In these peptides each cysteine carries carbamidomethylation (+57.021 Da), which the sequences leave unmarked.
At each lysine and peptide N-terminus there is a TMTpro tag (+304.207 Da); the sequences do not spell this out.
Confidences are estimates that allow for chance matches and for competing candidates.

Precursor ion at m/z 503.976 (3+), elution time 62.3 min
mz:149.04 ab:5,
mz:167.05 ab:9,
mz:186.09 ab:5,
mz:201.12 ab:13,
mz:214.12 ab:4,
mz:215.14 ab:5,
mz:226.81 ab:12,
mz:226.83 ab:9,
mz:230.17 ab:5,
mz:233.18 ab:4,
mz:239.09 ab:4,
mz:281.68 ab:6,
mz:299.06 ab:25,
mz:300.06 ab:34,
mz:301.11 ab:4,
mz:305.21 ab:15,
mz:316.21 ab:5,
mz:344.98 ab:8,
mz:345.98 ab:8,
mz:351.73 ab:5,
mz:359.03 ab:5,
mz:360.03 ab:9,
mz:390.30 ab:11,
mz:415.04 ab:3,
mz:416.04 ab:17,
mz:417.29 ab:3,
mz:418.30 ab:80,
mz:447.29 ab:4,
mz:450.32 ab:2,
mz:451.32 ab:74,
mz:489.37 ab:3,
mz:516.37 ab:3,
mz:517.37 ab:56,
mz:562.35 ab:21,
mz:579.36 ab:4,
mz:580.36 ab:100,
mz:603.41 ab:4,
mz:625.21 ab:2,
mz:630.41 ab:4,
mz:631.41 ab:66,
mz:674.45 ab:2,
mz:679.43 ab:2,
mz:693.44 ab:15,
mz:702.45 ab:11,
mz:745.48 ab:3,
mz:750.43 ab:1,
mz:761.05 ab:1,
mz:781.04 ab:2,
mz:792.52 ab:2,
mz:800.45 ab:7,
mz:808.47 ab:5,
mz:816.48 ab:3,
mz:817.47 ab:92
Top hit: LVNADIEK
Confidence: 65%
Other contenders: LVNADLEK, probability 35%
Leucine and isoleucine cannot be told apart here.
Marked peaks for the first candidate:
  186.09 int. NA
  214.12 int. VN
  281.68 y2-H2O++
  301.11 int. NAD
  305.21 intact tag
  390.30 a1
  418.30 b1
  451.32 y1
  489.37 a2
  517.37 b2
  562.35 y2-H2O
  580.36 y2
  603.41 a3
  631.41 b3
  674.45 a4
  693.44 y3
  702.45 b4
  800.45 b5-NH3
  808.47 y4
  817.47 b5

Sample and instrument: Protease used: trypsin. Recorded on Orbitrap Fusion Lumos.